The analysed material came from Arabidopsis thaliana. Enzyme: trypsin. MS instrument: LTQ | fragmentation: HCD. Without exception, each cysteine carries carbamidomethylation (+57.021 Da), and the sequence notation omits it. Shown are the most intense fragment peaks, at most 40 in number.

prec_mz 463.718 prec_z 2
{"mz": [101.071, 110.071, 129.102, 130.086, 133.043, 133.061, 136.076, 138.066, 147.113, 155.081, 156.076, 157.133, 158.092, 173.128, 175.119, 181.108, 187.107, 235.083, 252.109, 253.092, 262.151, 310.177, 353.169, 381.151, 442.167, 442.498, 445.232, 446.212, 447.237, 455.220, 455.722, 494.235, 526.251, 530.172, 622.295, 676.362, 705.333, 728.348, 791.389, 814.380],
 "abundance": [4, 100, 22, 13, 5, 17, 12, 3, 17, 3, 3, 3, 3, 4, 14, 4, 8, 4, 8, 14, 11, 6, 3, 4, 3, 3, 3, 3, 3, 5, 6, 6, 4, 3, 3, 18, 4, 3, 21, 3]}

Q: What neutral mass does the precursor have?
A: 925.421 Da. Working: subtract the proton mass 1.00728 from the m/z, then multiply by 2.

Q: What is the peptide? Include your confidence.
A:
#1 HNEIQTAN 0.98

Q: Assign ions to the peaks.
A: 101.071 -> Q immonium; 110.071 -> H immonium; 133.061 -> y1; 235.083 -> b2-NH3; 252.109 -> b2; 353.169 -> b6-H2O²⁺; 381.151 -> b3; 494.235 -> b4; 622.295 -> b5; 705.333 -> b6-H2O

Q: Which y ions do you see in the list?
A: y1.

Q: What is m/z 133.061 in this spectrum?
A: m/z 133.061, ion y1, the last residue (N), charge 1+.